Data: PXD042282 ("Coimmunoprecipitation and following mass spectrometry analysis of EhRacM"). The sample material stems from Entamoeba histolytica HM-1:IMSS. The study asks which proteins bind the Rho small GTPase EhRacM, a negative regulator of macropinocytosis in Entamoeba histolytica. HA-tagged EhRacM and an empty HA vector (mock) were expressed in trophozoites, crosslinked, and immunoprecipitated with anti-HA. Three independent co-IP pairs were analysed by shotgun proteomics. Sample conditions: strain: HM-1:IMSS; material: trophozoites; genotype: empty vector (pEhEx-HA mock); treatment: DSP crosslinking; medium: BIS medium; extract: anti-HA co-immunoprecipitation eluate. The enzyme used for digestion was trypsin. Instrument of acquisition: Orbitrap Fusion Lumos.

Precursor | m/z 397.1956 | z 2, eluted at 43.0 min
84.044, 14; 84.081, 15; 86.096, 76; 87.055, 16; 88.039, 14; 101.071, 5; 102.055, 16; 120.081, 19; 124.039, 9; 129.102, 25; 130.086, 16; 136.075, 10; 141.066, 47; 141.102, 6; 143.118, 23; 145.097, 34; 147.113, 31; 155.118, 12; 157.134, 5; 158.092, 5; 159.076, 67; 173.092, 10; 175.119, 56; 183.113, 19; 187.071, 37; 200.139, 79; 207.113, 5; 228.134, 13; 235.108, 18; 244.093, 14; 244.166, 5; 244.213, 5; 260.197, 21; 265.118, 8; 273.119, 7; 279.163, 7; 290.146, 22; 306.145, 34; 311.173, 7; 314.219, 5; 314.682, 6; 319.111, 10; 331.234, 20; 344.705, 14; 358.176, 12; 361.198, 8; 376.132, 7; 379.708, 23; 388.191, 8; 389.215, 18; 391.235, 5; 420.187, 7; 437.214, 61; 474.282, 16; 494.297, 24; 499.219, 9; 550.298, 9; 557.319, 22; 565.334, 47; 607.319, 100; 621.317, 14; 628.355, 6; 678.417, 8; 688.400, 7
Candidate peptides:
  GEGIFDR [0.98]
PTMs: none
Chemical formula: C34H52N10O12
Theoretical neutral mass: 792.3766 Da
Intensity explained: 41%
Order not shown by the fragments: G1-E2
Peak identities: 84.044 = immonium E-H2O, 86.096 = immonium L/I, 88.039 = immonium D, 102.055 = immonium E, 120.081 = immonium F, 158.092 = y1-NH3, 159.076 = a2, 175.119 = y1, 187.071 = b2, 244.093 = b3, 273.119 = y2-NH3, 290.146 = y2, 388.191 = p-H2O++, 420.187 = y3-NH3, 437.214 = y3, 550.298 = y4, 607.319 = y5
Apparently also in the isolation window: NLAYAIK [z=2] - 147.113 = y1, 228.134 = b2, 260.197 = y2, 331.234 = y3, 494.297 = y4, 565.334 = y5, 678.417 = y6